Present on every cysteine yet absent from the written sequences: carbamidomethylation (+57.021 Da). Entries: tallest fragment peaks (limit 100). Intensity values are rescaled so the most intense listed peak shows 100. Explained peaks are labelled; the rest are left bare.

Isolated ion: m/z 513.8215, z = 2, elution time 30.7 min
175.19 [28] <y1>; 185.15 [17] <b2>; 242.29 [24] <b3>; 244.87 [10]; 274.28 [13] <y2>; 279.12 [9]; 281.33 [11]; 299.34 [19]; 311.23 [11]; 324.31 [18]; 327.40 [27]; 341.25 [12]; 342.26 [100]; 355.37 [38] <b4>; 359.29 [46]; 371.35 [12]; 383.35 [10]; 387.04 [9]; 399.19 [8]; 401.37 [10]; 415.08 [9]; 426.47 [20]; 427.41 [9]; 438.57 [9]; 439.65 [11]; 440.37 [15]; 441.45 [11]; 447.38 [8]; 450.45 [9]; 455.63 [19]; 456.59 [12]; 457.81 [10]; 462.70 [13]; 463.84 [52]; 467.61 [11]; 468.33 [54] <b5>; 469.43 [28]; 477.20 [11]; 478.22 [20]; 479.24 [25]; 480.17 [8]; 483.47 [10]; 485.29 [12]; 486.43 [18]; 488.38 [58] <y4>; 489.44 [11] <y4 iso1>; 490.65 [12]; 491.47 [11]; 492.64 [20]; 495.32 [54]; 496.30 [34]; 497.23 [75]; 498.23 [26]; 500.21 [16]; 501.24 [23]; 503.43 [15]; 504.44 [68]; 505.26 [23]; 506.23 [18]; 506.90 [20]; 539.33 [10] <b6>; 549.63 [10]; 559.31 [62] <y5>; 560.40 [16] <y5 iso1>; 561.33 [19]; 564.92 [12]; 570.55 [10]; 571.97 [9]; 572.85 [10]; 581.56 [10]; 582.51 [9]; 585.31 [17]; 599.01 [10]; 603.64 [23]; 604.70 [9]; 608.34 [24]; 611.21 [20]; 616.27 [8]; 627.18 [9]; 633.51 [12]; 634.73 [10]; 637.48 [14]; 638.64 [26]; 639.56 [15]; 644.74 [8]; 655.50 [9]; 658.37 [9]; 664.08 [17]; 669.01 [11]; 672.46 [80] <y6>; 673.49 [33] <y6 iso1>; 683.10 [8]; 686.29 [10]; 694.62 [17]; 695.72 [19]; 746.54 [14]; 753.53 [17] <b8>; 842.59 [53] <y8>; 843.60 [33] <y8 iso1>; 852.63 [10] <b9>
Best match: AIGLLADVVR
ID confidence: high, 99%
Formula: C46H83N13O13
From protein: Mitochondrial_processing_peptidase_-_beta_subunit_-_putative (LINF_350018700, A0A6L0XV12)
Location: 130-139
Protein's organism: Leishmania infantum
Measured neutral mass: 1025.628 Da
Order not shown by the fragments: A1-I2, D7-V8

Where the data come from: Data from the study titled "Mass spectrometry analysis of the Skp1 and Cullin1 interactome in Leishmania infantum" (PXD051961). Sample: Leishmania infantum. Affinity purification–mass spectrometry was used to define the interactomes of the Cullin-1-RING ligase components SKP1 and CUL1 in Leishmania infantum promastigotes. Lines expressing endogenously tagged 3xmyc-mCherry::SKP1 or 3xmyc-mCherry::CUL1 (three replicates each) were immunoprecipitated with anti-myc beads and compared to the untagged parental Cas9 T7 line (two replicates) as a negative control. Recorded for this sample: material: promastigote cells; genotype: parental Cas9 T7 (untagged control); treatment: anti-myc pull-down, no bait (control); extract: anti-myc immunoprecipitate, on-bead tryptic digest. Protease: trypsin. Run on LTQ Orbitrap Velos, fragmented with CID. Fragments were measured at unit resolution, so match them within 0.5 m/z.